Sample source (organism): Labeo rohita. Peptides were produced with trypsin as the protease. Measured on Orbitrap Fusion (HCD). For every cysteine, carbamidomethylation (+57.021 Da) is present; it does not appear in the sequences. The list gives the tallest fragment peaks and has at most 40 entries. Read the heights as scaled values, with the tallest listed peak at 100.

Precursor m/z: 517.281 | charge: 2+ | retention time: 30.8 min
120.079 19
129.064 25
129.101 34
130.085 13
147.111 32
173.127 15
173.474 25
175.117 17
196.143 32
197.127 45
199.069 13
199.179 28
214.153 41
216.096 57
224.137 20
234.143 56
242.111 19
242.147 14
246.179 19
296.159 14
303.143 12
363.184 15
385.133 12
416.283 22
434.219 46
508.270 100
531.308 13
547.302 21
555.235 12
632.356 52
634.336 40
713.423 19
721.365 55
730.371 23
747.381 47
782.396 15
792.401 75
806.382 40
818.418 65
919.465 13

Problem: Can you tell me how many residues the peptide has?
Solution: The peptide has 10 residues.

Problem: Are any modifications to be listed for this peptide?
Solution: Modifications to report: none.

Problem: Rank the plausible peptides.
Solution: QLASSIAESK
Probability: 99%
Not ruled out: nothing close

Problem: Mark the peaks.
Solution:
m/z 147.111: y1
m/z 234.143: y2
m/z 363.184: y3
m/z 434.219: y4
m/z 547.302: y5
m/z 634.336: y6
m/z 721.365: y7
m/z 792.401: y8
m/z 242.147: b2
m/z 129.101: y1-H2O
m/z 130.085: y1-NH3
m/z 224.137: b2-H2O
m/z 296.159: b3-NH3
m/z 782.396: b8-H2O
m/z 214.153: a2
m/z 508.270: precursor-H2O++
Likely co-fragmented peptide: TNADTDGLVK (2+, m/z 517.26): b2 216.096, y2 246.179, y4 416.283, y5 531.308, y6 632.356, y7 747.381, y8 818.418